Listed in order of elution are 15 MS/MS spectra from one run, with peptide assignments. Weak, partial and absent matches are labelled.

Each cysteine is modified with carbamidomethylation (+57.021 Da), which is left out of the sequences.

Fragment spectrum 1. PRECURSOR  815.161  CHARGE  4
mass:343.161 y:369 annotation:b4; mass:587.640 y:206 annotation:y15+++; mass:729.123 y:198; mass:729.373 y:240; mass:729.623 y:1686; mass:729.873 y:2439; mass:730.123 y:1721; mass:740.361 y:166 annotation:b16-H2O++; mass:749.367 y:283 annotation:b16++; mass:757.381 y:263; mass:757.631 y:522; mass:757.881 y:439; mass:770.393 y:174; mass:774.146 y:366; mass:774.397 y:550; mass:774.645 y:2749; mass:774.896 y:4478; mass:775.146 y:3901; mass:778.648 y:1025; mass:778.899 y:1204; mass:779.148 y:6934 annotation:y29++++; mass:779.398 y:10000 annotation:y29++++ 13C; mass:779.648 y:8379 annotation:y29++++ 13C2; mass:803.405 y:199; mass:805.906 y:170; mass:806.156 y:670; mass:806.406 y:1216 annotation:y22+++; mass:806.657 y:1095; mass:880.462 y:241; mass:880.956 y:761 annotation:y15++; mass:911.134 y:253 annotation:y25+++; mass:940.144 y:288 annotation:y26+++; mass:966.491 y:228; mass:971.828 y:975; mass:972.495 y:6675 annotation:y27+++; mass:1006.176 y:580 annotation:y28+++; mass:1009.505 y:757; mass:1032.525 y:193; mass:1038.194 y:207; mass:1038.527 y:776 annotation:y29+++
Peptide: GSPTPSGTRPTTGQATPQSQ[+0.9840]QPPKPPEQSRR
Probability correct: 0.10
Alternative assignments: GSPTPSGTRPTTGQATPQSQQ[+0.9840]PPKPPEQSRR [0.10]; GSPTPSGTRPTTGQATPQSQQPPKPPEQ[+0.9840]SRR [0.10]; GSPTPSGTRPTTGQATPQ[+0.9840]SQQPPKPPEQSRR [0.10]
Too few site-determining ions to place the modification firmly.
Measured neutral mass: 3256.615 Da

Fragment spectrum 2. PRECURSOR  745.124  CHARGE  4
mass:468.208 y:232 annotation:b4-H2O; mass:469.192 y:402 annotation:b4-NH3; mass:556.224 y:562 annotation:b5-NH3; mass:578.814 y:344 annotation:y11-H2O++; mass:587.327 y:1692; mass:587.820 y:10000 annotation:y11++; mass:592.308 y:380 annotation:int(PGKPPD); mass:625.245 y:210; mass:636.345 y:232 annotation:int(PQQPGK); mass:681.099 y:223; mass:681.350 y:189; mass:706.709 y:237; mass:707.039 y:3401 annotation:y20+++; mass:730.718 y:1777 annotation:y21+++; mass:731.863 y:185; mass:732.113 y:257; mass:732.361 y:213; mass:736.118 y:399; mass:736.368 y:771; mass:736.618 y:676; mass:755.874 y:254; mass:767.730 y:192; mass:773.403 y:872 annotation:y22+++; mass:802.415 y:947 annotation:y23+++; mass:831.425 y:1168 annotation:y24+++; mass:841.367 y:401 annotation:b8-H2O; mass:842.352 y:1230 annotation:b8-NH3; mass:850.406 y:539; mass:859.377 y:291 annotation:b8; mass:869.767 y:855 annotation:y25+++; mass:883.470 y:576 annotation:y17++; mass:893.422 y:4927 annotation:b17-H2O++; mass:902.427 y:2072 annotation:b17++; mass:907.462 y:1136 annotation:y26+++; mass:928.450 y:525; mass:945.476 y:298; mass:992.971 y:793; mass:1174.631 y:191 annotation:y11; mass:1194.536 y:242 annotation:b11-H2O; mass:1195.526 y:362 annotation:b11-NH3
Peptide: QELDSSQAPQQPGKPPDPGRPPQ[+0.9840]HGLSK
Probability correct: 0.75
Measured neutral mass: 2976.467 Da

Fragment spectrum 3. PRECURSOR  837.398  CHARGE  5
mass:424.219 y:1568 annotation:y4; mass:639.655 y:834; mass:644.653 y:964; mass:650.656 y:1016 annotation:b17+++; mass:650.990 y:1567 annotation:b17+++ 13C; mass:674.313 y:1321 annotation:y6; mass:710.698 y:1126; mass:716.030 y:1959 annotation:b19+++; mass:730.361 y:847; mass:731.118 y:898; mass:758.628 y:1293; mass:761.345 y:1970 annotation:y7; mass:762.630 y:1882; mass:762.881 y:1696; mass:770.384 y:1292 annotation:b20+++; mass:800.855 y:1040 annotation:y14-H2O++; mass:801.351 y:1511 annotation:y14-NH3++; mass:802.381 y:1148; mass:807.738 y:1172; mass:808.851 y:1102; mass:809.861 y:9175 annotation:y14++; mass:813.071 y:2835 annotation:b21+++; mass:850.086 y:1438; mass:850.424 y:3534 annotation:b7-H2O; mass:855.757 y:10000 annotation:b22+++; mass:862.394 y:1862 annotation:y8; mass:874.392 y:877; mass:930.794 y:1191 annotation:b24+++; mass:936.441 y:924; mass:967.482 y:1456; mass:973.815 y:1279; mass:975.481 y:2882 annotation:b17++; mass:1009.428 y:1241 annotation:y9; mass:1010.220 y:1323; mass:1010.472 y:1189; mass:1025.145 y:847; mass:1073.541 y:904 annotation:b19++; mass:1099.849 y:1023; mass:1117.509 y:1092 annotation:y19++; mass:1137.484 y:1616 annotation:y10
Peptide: RPTEQQQPQPH[+15.9949]HIPTSAPVYQQPQQQQM[+15.9949]TSSYGGYK
Probability correct: 0.05
Alternative assignments: RPTEQQQPQPHH[+15.9949]IPTSAPVYQQPQQQQM[+15.9949]TSSYGGYK [0.05]; RP[+15.9949]TEQQQPQPHHIPTSAPVYQQPQQQQM[+15.9949]TSSYGGYK [0.05]; RPTEQQQPQP[+15.9949]HHIPTSAPVYQQPQQQQM[+15.9949]TSSYGGYK [0.05]
Too few site-determining ions to place the modification firmly.
Measured neutral mass: 4181.954 Da

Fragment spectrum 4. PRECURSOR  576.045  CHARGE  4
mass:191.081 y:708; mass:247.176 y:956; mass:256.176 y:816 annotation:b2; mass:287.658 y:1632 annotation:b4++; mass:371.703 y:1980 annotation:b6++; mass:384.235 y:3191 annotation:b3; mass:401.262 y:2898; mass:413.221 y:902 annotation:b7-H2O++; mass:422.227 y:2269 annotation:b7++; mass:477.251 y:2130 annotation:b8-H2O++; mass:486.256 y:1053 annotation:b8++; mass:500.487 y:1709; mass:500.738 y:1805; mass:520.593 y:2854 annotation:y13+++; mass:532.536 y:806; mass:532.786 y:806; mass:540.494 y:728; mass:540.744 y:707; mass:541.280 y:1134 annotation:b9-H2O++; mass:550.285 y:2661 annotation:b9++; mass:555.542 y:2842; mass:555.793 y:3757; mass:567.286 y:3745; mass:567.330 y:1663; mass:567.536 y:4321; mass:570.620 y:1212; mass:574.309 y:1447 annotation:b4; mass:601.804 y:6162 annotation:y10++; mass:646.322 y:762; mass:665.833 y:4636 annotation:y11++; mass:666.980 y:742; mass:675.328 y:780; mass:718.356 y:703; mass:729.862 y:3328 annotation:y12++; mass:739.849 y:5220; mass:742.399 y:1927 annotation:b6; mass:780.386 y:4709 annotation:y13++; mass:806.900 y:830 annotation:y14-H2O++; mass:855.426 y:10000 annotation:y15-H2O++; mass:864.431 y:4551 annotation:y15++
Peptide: RVQW[+3.9949]PATQQGM[+15.9949]LVERPCPK
Probability correct: 0.35
Measured neutral mass: 2300.151 Da

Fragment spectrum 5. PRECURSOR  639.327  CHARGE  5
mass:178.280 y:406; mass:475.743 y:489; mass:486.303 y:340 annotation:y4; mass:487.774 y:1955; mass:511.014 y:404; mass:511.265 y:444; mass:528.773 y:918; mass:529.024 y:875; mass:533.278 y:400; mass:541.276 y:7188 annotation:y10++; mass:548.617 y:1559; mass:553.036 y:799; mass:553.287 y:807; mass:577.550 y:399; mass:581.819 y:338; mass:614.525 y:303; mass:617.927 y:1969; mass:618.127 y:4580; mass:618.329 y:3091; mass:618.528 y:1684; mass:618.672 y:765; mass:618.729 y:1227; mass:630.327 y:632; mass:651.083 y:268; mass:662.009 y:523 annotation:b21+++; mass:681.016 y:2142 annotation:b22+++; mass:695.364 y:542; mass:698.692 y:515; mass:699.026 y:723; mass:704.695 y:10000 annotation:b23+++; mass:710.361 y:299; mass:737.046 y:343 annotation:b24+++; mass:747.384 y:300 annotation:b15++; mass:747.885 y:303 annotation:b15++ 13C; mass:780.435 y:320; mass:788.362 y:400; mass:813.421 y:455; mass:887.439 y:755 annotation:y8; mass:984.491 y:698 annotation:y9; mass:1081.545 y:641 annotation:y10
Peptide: GPSSSATLPRPPHHAPPGPAAGAPPP[+15.9949]GCATLPR
Probability correct: 0.35
Measured neutral mass: 3191.599 Da

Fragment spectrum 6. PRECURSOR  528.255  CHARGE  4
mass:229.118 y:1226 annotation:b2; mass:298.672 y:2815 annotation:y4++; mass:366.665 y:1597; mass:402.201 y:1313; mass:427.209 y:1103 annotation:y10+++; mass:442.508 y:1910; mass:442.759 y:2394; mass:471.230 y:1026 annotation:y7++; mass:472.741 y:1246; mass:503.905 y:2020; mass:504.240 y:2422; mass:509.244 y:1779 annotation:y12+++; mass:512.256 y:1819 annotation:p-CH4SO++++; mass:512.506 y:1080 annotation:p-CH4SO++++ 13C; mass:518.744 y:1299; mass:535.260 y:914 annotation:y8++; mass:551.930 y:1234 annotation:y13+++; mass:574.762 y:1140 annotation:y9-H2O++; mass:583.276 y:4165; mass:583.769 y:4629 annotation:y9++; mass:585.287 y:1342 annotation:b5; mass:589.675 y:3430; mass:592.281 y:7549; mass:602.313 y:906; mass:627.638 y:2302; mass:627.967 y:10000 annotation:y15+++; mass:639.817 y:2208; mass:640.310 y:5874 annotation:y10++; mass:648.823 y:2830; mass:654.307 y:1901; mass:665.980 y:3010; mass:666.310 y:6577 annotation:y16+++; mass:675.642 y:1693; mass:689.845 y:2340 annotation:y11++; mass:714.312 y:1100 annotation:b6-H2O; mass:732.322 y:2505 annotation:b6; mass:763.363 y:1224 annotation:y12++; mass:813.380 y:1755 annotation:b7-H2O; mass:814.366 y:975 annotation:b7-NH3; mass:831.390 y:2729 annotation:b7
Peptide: IDDLQM[+15.9949]VLN[-17.0265]QTEDHRQR
Probability correct: 0.70
Measured neutral mass: 2108.991 Da

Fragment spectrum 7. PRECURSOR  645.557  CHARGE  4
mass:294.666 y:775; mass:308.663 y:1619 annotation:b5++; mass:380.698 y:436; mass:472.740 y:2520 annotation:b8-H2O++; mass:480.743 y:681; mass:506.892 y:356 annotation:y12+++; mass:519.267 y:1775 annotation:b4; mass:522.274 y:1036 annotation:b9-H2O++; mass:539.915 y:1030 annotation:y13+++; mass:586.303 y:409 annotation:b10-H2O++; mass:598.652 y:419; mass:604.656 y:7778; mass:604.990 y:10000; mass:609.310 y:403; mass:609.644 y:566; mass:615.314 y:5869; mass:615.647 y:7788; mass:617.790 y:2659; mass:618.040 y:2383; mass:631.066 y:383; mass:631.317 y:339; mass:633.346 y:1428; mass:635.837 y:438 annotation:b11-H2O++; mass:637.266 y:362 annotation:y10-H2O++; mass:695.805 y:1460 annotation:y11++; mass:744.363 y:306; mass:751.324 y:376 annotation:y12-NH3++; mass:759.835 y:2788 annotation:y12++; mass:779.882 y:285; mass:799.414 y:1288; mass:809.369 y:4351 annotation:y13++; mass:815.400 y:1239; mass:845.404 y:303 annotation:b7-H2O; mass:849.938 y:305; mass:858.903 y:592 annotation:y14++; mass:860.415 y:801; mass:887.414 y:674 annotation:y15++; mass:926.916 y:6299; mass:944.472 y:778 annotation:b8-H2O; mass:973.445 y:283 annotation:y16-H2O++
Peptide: ARQYPW[+3.9949]GVVQVENENHCDFVK
Probability correct: 0.40
Measured neutral mass: 2578.199 Da

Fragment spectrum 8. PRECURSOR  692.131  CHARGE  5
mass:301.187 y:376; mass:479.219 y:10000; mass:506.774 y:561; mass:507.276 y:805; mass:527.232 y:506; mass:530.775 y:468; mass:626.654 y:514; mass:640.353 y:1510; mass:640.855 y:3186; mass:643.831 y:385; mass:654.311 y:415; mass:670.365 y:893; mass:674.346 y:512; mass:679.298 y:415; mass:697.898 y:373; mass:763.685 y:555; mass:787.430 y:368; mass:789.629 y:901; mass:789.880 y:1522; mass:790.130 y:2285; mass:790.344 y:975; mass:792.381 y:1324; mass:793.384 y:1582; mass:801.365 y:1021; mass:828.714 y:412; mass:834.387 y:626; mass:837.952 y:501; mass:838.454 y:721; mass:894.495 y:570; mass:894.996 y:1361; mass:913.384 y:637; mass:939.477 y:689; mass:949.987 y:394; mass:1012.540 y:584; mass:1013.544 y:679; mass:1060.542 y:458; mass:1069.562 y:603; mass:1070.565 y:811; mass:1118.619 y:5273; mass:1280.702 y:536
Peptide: unknown
Measured neutral mass: 3455.619 Da

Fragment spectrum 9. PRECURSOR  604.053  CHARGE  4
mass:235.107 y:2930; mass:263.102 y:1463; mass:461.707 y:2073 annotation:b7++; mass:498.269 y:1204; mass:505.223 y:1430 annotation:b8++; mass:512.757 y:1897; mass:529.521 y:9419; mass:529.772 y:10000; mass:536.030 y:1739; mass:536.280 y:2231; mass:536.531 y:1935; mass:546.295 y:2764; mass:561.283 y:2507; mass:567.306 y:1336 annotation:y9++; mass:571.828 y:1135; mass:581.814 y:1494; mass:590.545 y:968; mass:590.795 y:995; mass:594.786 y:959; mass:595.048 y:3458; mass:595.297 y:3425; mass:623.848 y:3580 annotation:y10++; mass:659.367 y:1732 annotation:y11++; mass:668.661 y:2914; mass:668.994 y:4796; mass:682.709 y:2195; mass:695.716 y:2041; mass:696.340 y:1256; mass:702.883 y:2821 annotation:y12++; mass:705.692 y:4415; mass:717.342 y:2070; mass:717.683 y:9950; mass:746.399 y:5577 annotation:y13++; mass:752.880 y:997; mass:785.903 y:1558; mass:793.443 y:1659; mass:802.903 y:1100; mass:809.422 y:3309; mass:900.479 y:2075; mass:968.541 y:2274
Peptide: ERLM[+15.9949]NDFSSALN[+0.9840]NFQVVQRK
Probability correct: 0.30
Alternative assignments: ERLM[+15.9949]NDFSSALNNFQ[+0.9840]VVQRK [0.20]; ERLM[+15.9949]NDFSSALNN[+0.9840]FQVVQRK [0.20]; ERLM[+15.9949]NDFSSALNNFQVVQ[+0.9840]RK [0.15]
Too few site-determining ions to place the modification firmly.
Measured neutral mass: 2412.183 Da

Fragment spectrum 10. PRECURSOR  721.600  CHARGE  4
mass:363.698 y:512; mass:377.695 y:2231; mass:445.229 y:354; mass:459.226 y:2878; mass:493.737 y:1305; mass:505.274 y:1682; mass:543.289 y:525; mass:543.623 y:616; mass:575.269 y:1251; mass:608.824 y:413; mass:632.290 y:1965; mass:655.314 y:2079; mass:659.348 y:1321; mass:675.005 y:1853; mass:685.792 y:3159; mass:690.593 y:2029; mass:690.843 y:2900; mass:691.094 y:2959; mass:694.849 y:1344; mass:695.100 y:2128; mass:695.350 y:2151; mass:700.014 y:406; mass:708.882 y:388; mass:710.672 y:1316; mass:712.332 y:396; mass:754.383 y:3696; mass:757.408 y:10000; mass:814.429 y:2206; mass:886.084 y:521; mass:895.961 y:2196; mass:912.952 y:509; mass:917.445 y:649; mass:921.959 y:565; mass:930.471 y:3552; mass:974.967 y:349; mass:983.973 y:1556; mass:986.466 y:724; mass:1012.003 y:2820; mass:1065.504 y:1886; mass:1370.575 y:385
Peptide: unknown
Measured neutral mass: 2882.371 Da

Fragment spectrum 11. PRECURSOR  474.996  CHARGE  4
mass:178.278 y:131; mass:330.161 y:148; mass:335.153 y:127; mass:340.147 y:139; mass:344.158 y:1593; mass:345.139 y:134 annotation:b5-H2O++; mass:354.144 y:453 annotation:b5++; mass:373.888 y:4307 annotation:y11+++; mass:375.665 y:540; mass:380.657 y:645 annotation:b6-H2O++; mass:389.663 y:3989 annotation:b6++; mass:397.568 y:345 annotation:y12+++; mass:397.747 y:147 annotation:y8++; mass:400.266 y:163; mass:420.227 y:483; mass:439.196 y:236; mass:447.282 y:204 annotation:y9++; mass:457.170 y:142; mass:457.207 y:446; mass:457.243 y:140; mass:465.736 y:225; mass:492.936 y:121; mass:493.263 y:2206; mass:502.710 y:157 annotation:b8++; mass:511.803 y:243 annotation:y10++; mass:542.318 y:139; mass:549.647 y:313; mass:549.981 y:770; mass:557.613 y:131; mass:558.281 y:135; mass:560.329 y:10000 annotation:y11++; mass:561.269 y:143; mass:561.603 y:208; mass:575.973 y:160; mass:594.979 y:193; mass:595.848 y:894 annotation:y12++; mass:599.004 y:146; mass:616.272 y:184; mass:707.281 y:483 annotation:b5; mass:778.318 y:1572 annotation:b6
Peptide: KW[+15.9949]DTCAPEVILHAVGGK
Probability correct: 0.35
Measured neutral mass: 1895.955 Da

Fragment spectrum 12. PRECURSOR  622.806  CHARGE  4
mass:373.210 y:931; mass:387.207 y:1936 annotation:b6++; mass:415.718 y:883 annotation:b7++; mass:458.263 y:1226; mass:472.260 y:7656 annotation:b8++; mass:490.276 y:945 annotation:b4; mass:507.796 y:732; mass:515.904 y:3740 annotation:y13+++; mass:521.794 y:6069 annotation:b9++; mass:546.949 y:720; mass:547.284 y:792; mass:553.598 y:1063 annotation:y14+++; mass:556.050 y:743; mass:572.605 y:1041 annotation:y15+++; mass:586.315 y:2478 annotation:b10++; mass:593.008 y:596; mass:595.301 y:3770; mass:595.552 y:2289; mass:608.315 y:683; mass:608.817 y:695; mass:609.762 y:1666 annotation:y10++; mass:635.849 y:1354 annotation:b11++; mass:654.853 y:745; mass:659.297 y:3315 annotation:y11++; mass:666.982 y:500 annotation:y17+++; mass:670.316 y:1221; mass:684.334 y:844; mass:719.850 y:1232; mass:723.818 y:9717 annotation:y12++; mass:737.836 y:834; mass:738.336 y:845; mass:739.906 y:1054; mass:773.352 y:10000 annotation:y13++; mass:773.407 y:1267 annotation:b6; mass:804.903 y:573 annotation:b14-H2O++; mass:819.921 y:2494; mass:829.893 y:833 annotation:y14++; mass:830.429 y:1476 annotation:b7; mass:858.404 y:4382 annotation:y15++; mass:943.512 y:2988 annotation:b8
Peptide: GRLYPWGIVEVENP[+15.9949]GHCDFVK
Probability correct: 0.35
Measured neutral mass: 2487.195 Da

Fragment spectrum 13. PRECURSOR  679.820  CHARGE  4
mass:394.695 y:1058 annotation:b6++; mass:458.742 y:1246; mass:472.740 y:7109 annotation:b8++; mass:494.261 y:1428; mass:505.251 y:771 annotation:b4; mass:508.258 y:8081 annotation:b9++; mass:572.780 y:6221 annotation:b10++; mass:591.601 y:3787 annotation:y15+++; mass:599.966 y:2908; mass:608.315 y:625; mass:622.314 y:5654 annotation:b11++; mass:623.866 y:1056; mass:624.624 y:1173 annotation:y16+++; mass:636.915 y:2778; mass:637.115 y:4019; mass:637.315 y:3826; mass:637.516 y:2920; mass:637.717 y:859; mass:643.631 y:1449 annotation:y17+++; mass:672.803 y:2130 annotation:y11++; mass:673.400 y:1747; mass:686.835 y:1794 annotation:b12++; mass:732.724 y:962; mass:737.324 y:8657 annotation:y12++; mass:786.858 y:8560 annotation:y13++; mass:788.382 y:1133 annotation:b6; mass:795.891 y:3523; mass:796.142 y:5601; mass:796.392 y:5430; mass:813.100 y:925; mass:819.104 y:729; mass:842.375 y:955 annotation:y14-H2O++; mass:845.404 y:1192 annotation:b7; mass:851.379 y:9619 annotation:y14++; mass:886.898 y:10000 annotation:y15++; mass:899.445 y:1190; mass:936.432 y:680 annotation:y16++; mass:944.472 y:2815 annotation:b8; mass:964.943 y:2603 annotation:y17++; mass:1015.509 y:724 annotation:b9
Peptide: GRQYPWGVAEVEN[-17.0265]GEHCDFTILR
Probability correct: 0.35
Measured neutral mass: 2715.251 Da

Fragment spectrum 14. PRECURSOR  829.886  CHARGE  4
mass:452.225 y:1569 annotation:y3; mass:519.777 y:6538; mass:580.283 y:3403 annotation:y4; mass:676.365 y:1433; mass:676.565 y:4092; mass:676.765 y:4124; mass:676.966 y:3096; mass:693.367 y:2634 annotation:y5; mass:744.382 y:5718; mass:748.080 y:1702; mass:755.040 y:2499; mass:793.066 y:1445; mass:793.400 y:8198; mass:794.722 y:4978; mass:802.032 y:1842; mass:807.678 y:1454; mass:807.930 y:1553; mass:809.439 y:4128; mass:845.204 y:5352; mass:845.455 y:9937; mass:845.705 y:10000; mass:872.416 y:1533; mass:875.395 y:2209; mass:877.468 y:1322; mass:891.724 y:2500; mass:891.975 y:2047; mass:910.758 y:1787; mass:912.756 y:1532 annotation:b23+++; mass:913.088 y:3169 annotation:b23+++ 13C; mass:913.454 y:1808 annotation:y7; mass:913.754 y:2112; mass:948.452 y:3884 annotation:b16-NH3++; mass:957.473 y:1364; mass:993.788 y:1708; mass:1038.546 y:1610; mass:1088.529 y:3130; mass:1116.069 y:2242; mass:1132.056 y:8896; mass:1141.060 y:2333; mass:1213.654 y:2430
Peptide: LRPHFLSVCDPDFSQINCSEGYIQNYR selected as M+1
Probability correct: 0.30
Alternative assignments: LRPHFLSVCDPDFSQ[+0.9840]INCSEGYIQNYR [0.05]
Either deamidation, or the instrument picked a heavier isotope.
Measured neutral mass: 3315.515 Da (M+1 peak)

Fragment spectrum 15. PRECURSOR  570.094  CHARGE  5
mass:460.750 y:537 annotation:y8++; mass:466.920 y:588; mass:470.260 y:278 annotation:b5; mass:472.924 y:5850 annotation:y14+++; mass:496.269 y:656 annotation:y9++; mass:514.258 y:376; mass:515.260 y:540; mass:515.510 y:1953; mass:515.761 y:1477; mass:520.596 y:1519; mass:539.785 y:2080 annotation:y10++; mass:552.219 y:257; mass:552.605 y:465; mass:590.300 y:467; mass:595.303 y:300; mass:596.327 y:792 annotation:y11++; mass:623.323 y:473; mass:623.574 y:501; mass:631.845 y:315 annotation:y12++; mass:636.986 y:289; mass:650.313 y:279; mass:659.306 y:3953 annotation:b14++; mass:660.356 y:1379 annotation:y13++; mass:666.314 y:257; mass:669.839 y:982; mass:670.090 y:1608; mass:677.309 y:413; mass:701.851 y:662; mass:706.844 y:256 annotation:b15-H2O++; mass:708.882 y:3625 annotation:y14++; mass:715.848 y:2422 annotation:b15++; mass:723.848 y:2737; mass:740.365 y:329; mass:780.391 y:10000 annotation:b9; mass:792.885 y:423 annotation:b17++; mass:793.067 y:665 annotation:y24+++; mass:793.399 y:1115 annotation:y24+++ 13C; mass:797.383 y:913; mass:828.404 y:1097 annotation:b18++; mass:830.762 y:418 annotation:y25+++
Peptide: VADALAN[-17.0265]AAGHLDDLPGALSALSDLHAHK
Probability correct: 0.35
Measured neutral mass: 2845.434 Da

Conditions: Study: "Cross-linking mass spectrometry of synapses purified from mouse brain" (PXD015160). Species: Mus musculus. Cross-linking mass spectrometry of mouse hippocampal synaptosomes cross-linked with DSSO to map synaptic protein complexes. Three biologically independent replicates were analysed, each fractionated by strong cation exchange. Synaptosomes cross-linked with 1 mM DSSO, urea denaturation, DTT/iodoacetamide, Lys-C and trypsin digestion, C18 desalting, SCX fractionation; C18 reversed-phase LC, Orbitrap Fusion CID-MS2-MS3-ETD-MS2. Enzyme used for proteolysis: trypsin. The instrument was LTQ Orbitrap, and the fragmentation method was CID.